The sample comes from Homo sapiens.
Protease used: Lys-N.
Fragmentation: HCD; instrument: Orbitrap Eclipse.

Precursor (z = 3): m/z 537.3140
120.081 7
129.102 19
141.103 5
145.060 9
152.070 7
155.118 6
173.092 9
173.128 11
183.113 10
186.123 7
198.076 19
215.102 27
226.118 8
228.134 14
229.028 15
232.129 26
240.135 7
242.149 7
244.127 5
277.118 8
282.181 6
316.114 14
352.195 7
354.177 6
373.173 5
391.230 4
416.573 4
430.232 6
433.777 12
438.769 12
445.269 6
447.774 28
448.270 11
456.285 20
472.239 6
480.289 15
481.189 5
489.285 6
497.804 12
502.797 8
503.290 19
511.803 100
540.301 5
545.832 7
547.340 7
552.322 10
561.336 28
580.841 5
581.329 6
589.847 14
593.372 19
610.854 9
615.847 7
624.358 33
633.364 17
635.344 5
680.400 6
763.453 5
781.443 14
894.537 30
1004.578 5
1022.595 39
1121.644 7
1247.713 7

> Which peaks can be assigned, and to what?
ion	m/z
y2	232.129
b4	480.289
b5	593.372
b6	680.400
b7	781.443
b7++	391.230
b8	894.537
b8++	447.774
b9	1022.595
b9++	511.803
b10++	561.336
b11++	589.847
b12++	633.364
y2-NH3	215.102
y5-NH3	472.239
b7-H2O	763.453
b8-H2O++	438.769
b9-H2O	1004.578
b9-H2O++	502.797
b9-NH3++	503.290
b10-H2O++	552.322
b11-H2O++	580.841
b11-NH3++	581.329
b12-H2O	1247.713
b12-H2O++	624.358
int(GS)	145.060
int(VGS-H2O)	226.118
int(QV)	228.134
int(LQ)	242.149
int(VGS)	244.127
int(ITH)	352.195

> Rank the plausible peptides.
KITHLSTLQVGSLNV
Assignment confidence: very strong, 99%

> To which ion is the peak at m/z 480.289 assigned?
At m/z 480.289 the ion is b4, which denotes the first 4 residues (KITH), charge 1+.

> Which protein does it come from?
Hydroxyacylglutathione hydrolase, mitochondrial (HAGH, Q16775), residues 136 to 150.

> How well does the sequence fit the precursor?
The mass error is +0.2 ppm, as the calculated m/z is 537.3139.

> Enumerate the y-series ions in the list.
y2.